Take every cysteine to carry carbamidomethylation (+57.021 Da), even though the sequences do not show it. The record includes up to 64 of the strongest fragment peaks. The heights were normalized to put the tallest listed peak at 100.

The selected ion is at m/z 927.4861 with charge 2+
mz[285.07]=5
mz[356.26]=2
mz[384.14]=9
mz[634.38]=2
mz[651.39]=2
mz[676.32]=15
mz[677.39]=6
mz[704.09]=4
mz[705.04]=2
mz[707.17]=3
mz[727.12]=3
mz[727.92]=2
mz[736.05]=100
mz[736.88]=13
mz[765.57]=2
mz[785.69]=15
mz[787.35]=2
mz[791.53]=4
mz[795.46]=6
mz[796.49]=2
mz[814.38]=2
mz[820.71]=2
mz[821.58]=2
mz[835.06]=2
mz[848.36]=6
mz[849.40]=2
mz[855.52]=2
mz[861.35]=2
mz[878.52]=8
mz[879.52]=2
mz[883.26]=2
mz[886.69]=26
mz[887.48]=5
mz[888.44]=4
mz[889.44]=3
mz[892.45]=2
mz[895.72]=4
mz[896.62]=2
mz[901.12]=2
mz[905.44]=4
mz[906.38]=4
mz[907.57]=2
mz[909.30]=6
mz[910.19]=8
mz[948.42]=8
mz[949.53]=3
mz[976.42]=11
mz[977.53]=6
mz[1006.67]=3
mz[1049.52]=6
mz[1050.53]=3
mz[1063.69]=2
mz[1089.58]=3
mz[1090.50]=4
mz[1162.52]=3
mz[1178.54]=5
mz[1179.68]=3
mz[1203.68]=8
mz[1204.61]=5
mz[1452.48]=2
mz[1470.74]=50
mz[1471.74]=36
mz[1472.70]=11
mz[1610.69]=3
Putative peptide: ANVVPGLNLGAGDPM[+15.9949]SGLR - 95%
Modifications: oxidation on M15
Chemical formula: C78H132N24O26S
Calculated mass: 1852.9465 Da
Mass error: +6.0 ppm
Bonds covered: 7 of 18
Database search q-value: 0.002
Order taken from the database: A1-V3, P5-L7, G10-A11, G12-D13, P14-R19
Fragment matches:
736.05  y15++
1470.74  y15
1471.74  y15 13C
676.32  y6
785.69  y16++
976.42  y10
384.14  b4
878.52  b9
1203.68  y12
848.36  y8
977.53  y10 13C
677.39  y6 13C
1204.61  y12 13C
285.07  b3
1178.54  b13
1179.68  b13 13C
1089.58  y11
1006.67  b11
879.52  b9 13C
634.38  b7-NH3
651.39  b7
849.40  y8 13C

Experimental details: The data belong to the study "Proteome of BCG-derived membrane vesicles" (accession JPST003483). Sample organism: Mycobacterium tuberculosis variant bovis BCG. Sample conditions: strain: BCG; material: membrane vesicles; extract: SDS-PAGE in-gel tryptic digest. Digestion: trypsin. Note that the instrument was LTQ Orbitrap Velos Pro. The fragment scans are low resolution (about ±0.5 m/z).